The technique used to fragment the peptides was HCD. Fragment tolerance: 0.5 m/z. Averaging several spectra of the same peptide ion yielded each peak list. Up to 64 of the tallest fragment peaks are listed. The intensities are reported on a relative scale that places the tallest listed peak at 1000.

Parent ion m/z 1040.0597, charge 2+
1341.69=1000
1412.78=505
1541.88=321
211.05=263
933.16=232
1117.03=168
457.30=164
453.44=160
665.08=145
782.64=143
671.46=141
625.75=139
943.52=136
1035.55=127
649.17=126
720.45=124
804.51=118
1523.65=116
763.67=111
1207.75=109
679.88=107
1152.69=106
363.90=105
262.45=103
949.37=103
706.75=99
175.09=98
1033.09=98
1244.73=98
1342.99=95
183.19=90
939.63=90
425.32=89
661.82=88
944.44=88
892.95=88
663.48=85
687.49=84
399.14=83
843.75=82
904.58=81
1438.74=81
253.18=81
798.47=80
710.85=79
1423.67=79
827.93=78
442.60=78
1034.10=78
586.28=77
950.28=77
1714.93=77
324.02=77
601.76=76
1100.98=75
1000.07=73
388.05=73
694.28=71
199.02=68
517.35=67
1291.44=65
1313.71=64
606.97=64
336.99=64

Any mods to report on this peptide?
No, nothing to report.

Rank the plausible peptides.
LTPLLEAPDADELLNWLR [99%]

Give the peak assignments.
175.09 y1 | 425.32 b4 | 457.30 y3-NH3 | 671.46 y11²⁺ | 706.75 y12²⁺ | 720.45 b7-H2O | 827.93 y14²⁺ | 933.16 y16²⁺ | 943.52 y7 | 944.44 y7 M+1 | 1244.73 y10 | 1341.69 y11 | 1412.78 y12 | 1541.88 y13

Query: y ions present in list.
y1, y7, y10, y11, y12, y13, y14 and y16.